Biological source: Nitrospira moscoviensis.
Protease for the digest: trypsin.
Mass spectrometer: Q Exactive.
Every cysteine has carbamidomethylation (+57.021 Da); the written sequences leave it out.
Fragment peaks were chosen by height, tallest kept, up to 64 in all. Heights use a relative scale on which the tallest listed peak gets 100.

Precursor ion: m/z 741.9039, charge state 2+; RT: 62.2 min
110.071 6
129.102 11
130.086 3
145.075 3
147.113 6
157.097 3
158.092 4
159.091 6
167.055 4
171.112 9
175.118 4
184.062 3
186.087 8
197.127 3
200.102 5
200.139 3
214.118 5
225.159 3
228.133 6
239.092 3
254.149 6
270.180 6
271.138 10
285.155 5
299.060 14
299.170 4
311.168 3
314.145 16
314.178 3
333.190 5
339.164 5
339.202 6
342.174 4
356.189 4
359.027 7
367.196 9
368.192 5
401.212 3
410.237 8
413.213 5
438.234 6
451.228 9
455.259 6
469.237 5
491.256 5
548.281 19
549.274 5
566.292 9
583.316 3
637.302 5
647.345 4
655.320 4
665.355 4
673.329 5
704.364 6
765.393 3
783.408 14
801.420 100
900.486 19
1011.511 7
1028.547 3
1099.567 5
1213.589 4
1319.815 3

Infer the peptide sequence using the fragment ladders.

The neutral mass of the precursor (m/z 741.9039, 2+) is 1481.793 Da.

Starting from water plus a proton (19.018), the y series reads from the C-terminus:
y1 147.113: +128.095 = K
y2 333.190: +186.077 = W
y4 491.256: +158.066 = a gap, perhaps A + S, or G + T
y5 548.281: +57.025 = G
y6 647.345: +99.064 = V
y7 704.364: +57.019 = G
y8 801.420: +97.056 = P
y9 900.486: +99.066 = V
y10 1028.547: +128.061 = Q
Last y -> MH+ (whole peptide): 454.25 = a stretch that the mass alone does not identify

b fragments, read from the N-terminus, starting with one proton (1.007):
b2 171.112: +170.105 = a gap, perhaps A + V, or G + L/I
b3 270.180: +99.068 = V
b5 455.259: +185.079 = a gap, perhaps A + N, or G + Q
b6 583.316: +128.057 = Q

Sequence with mass gaps: [170.105 Da]V[185.079 Da]QVPGVG[158.066 Da]WK.

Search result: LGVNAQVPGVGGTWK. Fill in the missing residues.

The gap of 170.105 is LG, calculated 170.106.
The gap of 185.079 is NA, calculated 185.080.
The gap of 158.066 is GT, calculated 158.069.
Whole peptide: calculated 1481.799 Da, measured 1481.793.

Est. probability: 99%
Ion assignments: y8 at 801.420 | y9 at 900.486 | y5 at 548.281 | NAQ internal at 314.145 | y8-H2O at 783.408 | y1-H2O at 129.102 | GVN internal at 271.138 | b6-NH3 at 566.292 | b4-NH3 at 367.196 | b2 at 171.112 | NA internal at 186.087 | y10-NH3 at 1011.511 | y1 at 147.113 | b3 at 270.180 | b5-NH3 at 438.234 | b5 at 455.259 | y7 at 704.364 | imm W at 159.091 | QV internal at 228.133 | VPG internal at 254.149 | VNAQ internal at 413.213 | VNA internal at 285.155 | AQ internal at 200.102 | PGVGGT internal at 469.237 | y4 at 491.256 | PGVGG internal at 368.192 | VN internal at 214.118 | y2 at 333.190 | GVNA internal at 342.174 | NA-CO internal at 158.092 | y6 at 647.345 | AQV internal at 299.170 | b7-NH3 at 665.355 | GV internal at 157.097 | y10 at 1028.547 | y1-NH3 at 130.086 | PGVG internal at 311.168 | y8^2 at 401.212 | b6 at 583.316 | VP internal at 197.127 | QV-CO internal at 200.139